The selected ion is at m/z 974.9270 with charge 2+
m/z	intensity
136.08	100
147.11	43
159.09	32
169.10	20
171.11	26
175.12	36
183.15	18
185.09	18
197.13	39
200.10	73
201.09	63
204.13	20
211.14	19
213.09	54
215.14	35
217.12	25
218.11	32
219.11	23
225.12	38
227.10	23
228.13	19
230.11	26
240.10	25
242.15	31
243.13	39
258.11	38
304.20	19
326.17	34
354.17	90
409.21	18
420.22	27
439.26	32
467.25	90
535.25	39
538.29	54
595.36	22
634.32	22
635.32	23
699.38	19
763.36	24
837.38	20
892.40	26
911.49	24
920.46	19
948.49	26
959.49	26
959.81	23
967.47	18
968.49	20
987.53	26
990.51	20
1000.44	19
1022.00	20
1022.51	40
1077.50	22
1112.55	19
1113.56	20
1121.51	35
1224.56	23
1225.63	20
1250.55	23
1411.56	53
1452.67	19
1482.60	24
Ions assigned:
147.11 → y1 +K
420.22 → y3 +SW
535.25 → y4 +D
634.32 → y5 +V
763.36 → y6 +E
892.40 → y7 +E
1121.51 → y9 +TQ
1250.55 → y10 +E
1411.56 → y11 +C(cm)
1482.60 → y12 +A
225.12 → b2 +(pyro)-QL
354.17 → b3 +E
467.25 → b4 +L
538.29 → b5 +A
197.13 → a2
326.17 → a3
439.26 → a4
159.09 → imm. W
Top candidate: (pyro)-QLELAC(cm)ETQEEVDSWK (99%)
PTMs: cyclisation to pyroglutamate on the N-terminus and carboxymethylation on C6
Chemical formula: C83H125N19O33S
Monoisotopic mass: 1947.8408 Da
Precursor error: -0.7 ppm
Explained intensity: 36%
Cleavages seen: 12 of 15
Measured neutral mass: 1947.839 Da
Order not fixed by the main ion series: Q1-L2, T8-Q9, S14-W15

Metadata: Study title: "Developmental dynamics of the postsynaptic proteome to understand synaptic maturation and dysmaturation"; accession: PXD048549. Species in the dataset: Callithrix jacchus and Mus musculus. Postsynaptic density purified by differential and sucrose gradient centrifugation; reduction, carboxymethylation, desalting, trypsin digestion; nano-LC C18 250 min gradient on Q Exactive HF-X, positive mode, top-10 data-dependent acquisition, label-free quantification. Recorded for this sample: health: normal; time: adult; extract: postsynaptic density fraction. Peptides were produced with trypsin as the protease. The peptide ions were fragmented by HCD; the mass spectrometer was Q Exactive HF-X.